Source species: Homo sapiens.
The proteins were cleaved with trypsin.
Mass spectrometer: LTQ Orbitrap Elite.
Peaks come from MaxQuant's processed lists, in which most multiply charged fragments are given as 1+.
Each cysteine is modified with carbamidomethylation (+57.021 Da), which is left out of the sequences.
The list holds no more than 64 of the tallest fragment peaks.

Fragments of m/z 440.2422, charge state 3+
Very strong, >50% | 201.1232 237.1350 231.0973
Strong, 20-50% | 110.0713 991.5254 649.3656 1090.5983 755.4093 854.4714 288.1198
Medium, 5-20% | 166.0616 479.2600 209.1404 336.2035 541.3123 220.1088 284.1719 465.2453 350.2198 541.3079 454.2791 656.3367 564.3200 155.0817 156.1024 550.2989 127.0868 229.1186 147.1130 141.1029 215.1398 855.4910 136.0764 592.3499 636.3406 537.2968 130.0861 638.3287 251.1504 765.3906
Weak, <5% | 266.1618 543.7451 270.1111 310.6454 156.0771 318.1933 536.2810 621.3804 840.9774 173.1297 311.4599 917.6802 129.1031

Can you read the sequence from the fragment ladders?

The neutral mass is 1317.705 Da for the 3+ precursor at m/z 440.2422.

For the y series, read from the C-terminus and start from water plus a proton (19.018):
y1 147.1130: +128.0952 = K
y2 284.1719: +137.0589 = H
y4 454.2791: +170.1072 = a gap that fits A + V, or G + L/I (order open)
y5 541.3079: +87.0288 = S
y6 656.3367: +115.0288 = D
y7 755.4093: +99.0726 = V
y8 854.4714: +99.0621 = V
y9 991.5254: +137.0540 = H
y10 1090.5983: +99.0729 = V
Difference between MH+ and the last y ion: 228.11 = a gap that fits D + L/I, or E + V (order open)

The b series is read from the N-terminus and starts from a proton (1.007):
b2 229.1186: +228.1113 = a gap that fits D + L/I, or E + V, or M + P (order open)
b4 465.2453: +236.1267 = a gap that fits H + V (order open)
b5 564.3200: +99.0747 = V

Together the steps give (228.1113 Da)VHVVDS(170.1072 Da)HK, with each open stretch written as its mass.

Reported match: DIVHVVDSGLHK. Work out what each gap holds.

- DI: calculated 228.111, observed 228.1113
- GL: calculated 170.106, observed 170.1072
The whole peptide comes to 1317.704 Da, against 1317.705 measured.

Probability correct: 99%
Identified fragments:
  147.1130 y1+
  284.1719 y2+
  454.2791 y4+
  541.3079 y5+
  656.3367 y6+
  755.4093 y7+
  854.4714 y8+
  991.5254 y9+
  1090.5983 y10+
  229.1186 b2+
  465.2453 b4+
  564.3200 b5+
  129.1031 y1-H2O+
  130.0861 y1-NH3+
  266.1618 y2-H2O+
  638.3287 y6-H2O+
  537.2968 y10-NH3++
  201.1232 a2+
  209.1404 int(VH-CO)
  237.1350 int(VH)
  251.1504 int(LH)
  336.2035 int(VHV)
  350.2198 int(IVH)
  110.0713 imm(H)